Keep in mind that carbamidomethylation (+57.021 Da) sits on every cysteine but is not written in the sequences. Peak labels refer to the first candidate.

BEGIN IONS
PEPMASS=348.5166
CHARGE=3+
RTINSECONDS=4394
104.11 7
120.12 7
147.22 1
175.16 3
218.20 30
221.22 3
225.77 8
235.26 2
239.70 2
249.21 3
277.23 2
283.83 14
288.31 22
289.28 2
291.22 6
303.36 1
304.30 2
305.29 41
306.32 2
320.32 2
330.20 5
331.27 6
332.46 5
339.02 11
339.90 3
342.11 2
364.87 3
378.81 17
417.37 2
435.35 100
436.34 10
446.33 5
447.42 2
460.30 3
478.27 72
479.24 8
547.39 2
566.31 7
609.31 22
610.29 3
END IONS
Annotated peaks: y1 +R at 175.16, y2 +I at 288.31, y3 +F at 435.35, y3++ at 218.20, y4 +M at 566.31, y4++ at 283.83, b3 +KDS at 331.27, b4 +F at 478.27, b5 +M at 609.31, b5++ at 305.29, b6++ +F at 378.81, b4-H2O at 460.30, imm M at 104.11, imm F at 120.12, y3 isotope at 436.34, b4 isotope at 479.24, b5 isotope at 610.29
Call: KDSFMFIR
Reliability: firm, 99%
Elemental formula: C48H74N12O12S
Calculated monoisotopic mass: 1042.5270 Da
Precursor mass error: +0.9 ppm
Backbone bonds with an ion: 5 of 7
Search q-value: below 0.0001
Measured neutral mass: 1042.528 Da

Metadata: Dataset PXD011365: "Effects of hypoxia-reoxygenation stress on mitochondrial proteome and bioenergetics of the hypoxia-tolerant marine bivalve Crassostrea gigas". The sample is from Magallana gigas. Cleavage enzyme: trypsin. The experiment used CID for fragmentation. Fragment masses are of low resolution, good to about 0.5 m/z.